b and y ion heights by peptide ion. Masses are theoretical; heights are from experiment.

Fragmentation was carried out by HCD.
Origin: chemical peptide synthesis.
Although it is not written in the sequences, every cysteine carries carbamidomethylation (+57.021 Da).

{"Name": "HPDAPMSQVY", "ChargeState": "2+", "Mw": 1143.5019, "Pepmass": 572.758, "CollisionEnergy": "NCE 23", "x": [182.081,235.119,259.622,281.150,325.142,368.658,421.183,432.687,482.221,518.236,649.276,724.333,736.308,864.367,963.435], "relInt": [32,1,3,21,5,5,4,21,34,3,17,2,6,100,32], "ion": ["y_1+","b_2+","b_5++","y_2+","b_6++","b_7++","b_4+","b_8++","b_9++","b_5+","b_6+","y_6+","b_7+","b_8+","b_9+"]}

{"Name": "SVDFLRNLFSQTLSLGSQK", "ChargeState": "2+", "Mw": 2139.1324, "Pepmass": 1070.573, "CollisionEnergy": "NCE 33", "x": [147.113,187.108,275.171,302.135,362.203,419.225,449.203,532.309,619.341,654.341,704.865,718.388,732.425,832.431,833.473,920.010,945.515,977.523,1048.563,1092.584,1179.616,1195.632,1307.674,1308.716,1408.722,1521.806,1608.838,1721.922], "relInt": [27,4,26,18,42,100,5,50,94,6,13,21,26,12,23,73,40,14,43,52,16,16,27,26,14,25,7,17], "ion": ["y_1+","b_2+","y_2+","b_3+","y_3+","y_4+","b_4+","y_5+","y_6+","b_11++","b_12++","b_6+","y_7+","b_7+","y_8+","y_16++","b_8+","y_17++","y_10+","b_9+","b_10+","y_11+","b_11+","y_12+","b_12+","b_13+","b_14+","b_15+"]}

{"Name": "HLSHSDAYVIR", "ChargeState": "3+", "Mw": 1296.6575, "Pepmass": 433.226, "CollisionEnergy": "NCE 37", "x": [175.119,238.124,251.150,281.640,288.203,338.182,339.154,374.672,387.271,475.241,480.749,550.335,562.273,621.372,677.300,736.399,748.337,823.431], "relInt": [100,45,53,21,32,19,64,13,51,11,2,47,2,66,6,32,4,32], "ion": ["y_1+","b_4++","b_2+","b_5++","y_2+","b_3+","b_6++","b_7++","y_3+","b_4+","y_8++","y_4+","b_5+","y_5+","b_6+","y_6+","b_7+","y_7+"]}

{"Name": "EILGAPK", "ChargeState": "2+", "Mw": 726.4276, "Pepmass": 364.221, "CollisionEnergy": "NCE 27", "x": [147.113,243.134,243.158,244.166,315.203,372.224,485.308,598.392], "relInt": [6,6,31,90,13,100,57,1], "ion": ["y_1+","b_2+","y_5++","y_2+","y_3+","y_4+","y_5+","y_6+"]}

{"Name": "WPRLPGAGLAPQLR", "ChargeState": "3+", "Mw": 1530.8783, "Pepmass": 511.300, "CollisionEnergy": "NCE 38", "x": [175.119,257.161,284.139,288.203,292.679,416.262,418.232,440.240,513.314,553.325,584.352,624.880,650.377,673.407,679.391,697.436,707.399,754.457,778.436,825.494,835.457,882.516,948.541,979.568,1019.578,1092.652], "relInt": [24,30,2,7,2,12,5,4,100,5,39,2,4,41,2,7,6,13,4,2,38,4,6,6,2,2], "ion": ["y_1+","y_4++","b_2+","y_2+","y_5++","y_3+","b_8++","b_3+","y_4+","b_4+","y_5+","y_12++","b_5+","y_13++","b_13++","y_6+","b_6+","y_7+","b_7+","y_8+","b_8+","y_9+","b_9+","y_10+","b_10+","y_11+"]}

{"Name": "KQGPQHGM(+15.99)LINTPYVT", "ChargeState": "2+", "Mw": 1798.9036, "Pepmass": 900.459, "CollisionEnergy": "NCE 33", "x": [110.071,120.066,219.134,257.161,314.182,382.197,440.708,479.250,497.250,539.294,553.792,580.298,610.814,631.316,661.338,676.353,709.864,733.374,791.396,840.930,880.409,993.493,1106.578,1220.620,1321.668], "relInt": [9,9,33,12,7,9,38,100,47,13,54,18,50,10,73,48,30,11,39,10,11,20,33,21,22], "ion": ["immonium H","y_1+","y_2+","b_2+","b_3+","y_3+","b_8++","y_4+","b_9++","b_5+","b_10++","y_5+","b_11++","y_11++","b_12++","b_6+","b_13++","b_7+","b_14++","b_15++","b_8+","b_9+","b_10+","b_11+","b_12+"]}

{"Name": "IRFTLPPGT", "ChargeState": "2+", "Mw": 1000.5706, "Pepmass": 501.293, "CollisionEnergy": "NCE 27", "x": [120.066,270.192,274.140,364.726,371.193,413.253,441.763,518.309,631.393,728.445,882.520], "relInt": [13,2,9,19,66,3,3,4,100,10,10], "ion": ["y_1+","b_2+","y_3+","b_6++","y_4+","b_7++","b_8++","b_4+","b_5+","b_6+","b_8+"]}

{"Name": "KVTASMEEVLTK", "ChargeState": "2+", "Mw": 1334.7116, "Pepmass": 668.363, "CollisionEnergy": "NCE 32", "x": [147.113,228.171,248.160,329.218,361.245,400.255,438.710,460.313,487.287,488.244,589.356,595.310,618.328,718.398,747.371,849.439,876.413,936.471,975.482,1007.508,1088.566,1108.555,1189.613,1207.624], "relInt": [21,28,45,8,25,8,2,19,2,2,11,4,4,11,6,11,17,32,19,25,9,100,6,26], "ion": ["y_1+","b_2+","y_2+","b_3+","y_3+","b_4+","b_8++","y_4+","b_5+","b_9++","y_5+","b_11++","b_6+","y_6+","b_7+","y_7+","b_8+","y_8+","b_9+","y_9+","b_10+","y_10+","b_11+","y_11+"]}